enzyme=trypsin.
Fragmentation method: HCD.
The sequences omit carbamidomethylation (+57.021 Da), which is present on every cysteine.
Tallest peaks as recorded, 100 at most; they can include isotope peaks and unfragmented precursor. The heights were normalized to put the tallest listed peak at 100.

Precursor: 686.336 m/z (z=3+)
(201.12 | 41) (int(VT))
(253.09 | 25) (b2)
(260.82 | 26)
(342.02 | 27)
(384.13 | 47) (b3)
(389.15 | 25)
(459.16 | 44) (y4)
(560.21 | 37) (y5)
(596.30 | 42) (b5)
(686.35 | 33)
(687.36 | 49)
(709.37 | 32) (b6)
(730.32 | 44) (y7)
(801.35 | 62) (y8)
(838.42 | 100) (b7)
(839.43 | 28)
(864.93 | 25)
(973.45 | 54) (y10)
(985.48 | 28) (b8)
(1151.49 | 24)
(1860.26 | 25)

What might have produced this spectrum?
DHMVLLEFVTAAGITHGMD
Chance of being right: 99%